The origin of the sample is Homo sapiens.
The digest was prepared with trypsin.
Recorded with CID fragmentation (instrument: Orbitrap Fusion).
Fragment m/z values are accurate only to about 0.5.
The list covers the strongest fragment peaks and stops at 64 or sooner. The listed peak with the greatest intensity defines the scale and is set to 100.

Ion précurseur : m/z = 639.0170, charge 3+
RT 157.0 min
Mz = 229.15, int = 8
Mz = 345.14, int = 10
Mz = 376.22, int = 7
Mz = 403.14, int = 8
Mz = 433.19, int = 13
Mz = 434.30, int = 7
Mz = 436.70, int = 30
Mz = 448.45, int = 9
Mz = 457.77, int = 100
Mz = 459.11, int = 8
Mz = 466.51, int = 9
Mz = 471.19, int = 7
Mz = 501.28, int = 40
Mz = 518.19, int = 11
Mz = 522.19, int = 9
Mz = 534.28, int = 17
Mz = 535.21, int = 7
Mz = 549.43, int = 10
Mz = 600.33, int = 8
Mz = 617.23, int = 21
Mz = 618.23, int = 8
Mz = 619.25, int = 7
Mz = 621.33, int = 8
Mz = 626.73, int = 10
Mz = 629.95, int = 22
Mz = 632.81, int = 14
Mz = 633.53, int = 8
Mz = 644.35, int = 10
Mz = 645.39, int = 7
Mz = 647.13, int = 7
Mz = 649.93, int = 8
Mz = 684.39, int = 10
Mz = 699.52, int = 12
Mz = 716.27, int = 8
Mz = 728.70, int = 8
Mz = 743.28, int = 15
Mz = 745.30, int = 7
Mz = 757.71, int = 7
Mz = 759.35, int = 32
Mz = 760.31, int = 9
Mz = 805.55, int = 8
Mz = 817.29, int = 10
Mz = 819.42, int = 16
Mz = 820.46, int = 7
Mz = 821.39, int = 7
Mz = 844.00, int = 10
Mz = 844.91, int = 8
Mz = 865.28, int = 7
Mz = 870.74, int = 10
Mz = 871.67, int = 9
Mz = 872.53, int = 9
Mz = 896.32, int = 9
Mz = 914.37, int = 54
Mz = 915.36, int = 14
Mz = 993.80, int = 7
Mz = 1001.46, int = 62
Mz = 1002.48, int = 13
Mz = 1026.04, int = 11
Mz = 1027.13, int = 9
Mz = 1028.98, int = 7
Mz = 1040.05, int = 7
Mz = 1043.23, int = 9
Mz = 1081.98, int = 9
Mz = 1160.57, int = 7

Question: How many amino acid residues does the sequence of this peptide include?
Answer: It has 15 residues.

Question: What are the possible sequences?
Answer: (+229.16)-AVMIDLEPTVVDEVR
Chance of being right: 99%

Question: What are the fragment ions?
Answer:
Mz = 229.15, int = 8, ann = none
Mz = 345.14, int = 10, ann = none
Mz = 376.22, int = 7, ann = none
Mz = 403.14, int = 8, ann = y3
Mz = 433.19, int = 13, ann = none
Mz = 434.30, int = 7, ann = none
Mz = 436.70, int = 30, ann = b6++
Mz = 448.45, int = 9, ann = none
Mz = 457.77, int = 100, ann = y8++
Mz = 459.11, int = 8, ann = none
Mz = 466.51, int = 9, ann = none
Mz = 471.19, int = 7, ann = none
Mz = 501.28, int = 40, ann = b7++
Mz = 518.19, int = 11, ann = y4
Mz = 522.19, int = 9, ann = y9++
Mz = 534.28, int = 17, ann = none
Mz = 535.21, int = 7, ann = none
Mz = 549.43, int = 10, ann = none
Mz = 600.33, int = 8, ann = none
Mz = 617.23, int = 21, ann = y5
Mz = 618.23, int = 8, ann = y5 M+1
Mz = 619.25, int = 7, ann = none
Mz = 621.33, int = 8, ann = none
Mz = 626.73, int = 10, ann = none
Mz = 629.95, int = 22, ann = none
Mz = 632.81, int = 14, ann = none
Mz = 633.53, int = 8, ann = none
Mz = 644.35, int = 10, ann = b4
Mz = 645.39, int = 7, ann = none
Mz = 647.13, int = 7, ann = none
Mz = 649.93, int = 8, ann = b10++
Mz = 684.39, int = 10, ann = none
Mz = 699.52, int = 12, ann = b11++
Mz = 716.27, int = 8, ann = y6
Mz = 728.70, int = 8, ann = none
Mz = 743.28, int = 15, ann = none
Mz = 745.30, int = 7, ann = none
Mz = 757.71, int = 7, ann = none
Mz = 759.35, int = 32, ann = b5
Mz = 760.31, int = 9, ann = b5 M+1
Mz = 805.55, int = 8, ann = none
Mz = 817.29, int = 10, ann = y7
Mz = 819.42, int = 16, ann = none
Mz = 820.46, int = 7, ann = none
Mz = 821.39, int = 7, ann = b13++
Mz = 844.00, int = 10, ann = none
Mz = 844.91, int = 8, ann = none
Mz = 865.28, int = 7, ann = none
Mz = 870.74, int = 10, ann = b14++
Mz = 871.67, int = 9, ann = none
Mz = 872.53, int = 9, ann = b6
Mz = 896.32, int = 9, ann = none
Mz = 914.37, int = 54, ann = y8
Mz = 915.36, int = 14, ann = y8 M+1
Mz = 993.80, int = 7, ann = none
Mz = 1001.46, int = 62, ann = b7
Mz = 1002.48, int = 13, ann = b7 M+1
Mz = 1026.04, int = 11, ann = none
Mz = 1027.13, int = 9, ann = none
Mz = 1028.98, int = 7, ann = none
Mz = 1040.05, int = 7, ann = none
Mz = 1043.23, int = 9, ann = none
Mz = 1081.98, int = 9, ann = none
Mz = 1160.57, int = 7, ann = none

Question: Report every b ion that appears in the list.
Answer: b4, b5, b6, b7, b10, b11, b13 and b14.